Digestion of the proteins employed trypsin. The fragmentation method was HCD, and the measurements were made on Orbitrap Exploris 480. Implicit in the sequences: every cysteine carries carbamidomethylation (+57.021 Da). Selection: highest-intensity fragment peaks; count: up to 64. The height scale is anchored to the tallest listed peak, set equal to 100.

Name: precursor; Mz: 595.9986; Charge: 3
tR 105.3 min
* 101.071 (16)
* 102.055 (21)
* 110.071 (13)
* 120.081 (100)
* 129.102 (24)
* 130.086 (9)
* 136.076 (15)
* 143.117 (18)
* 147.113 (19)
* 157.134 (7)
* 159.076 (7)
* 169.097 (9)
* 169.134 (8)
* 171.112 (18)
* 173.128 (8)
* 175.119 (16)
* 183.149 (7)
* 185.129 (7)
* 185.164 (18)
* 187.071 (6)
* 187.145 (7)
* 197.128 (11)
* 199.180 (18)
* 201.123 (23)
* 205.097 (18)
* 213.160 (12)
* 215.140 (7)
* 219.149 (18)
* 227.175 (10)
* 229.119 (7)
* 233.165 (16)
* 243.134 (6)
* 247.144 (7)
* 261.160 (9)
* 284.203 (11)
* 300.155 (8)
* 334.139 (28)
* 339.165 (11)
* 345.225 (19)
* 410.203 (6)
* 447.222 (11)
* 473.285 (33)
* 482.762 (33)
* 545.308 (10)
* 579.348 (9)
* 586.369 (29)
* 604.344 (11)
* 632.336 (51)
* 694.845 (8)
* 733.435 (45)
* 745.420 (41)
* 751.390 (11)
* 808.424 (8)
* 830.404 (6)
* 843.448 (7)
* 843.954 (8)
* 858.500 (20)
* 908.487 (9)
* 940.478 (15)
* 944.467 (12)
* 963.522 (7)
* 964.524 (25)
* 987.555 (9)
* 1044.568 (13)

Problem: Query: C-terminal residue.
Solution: That is arginine (R).

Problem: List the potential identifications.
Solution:
#1 VAILQNADDIFIQGLR: high, 99%

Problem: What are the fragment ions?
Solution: imm. F 120.08, y6 733.44, y4 473.29, y5 586.37, y3 345.23, b2 171.11, a2 143.12, y1 175.12, imm. Q 101.07, b9 940.48, y15²⁺ 843.95, b8-NH3 808.42

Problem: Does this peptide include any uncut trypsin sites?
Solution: Missed cleavages: none.

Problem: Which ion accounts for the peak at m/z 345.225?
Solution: m/z 345.225 is labelled y3, which refers to the last 3 residues (GLR), charge 1+.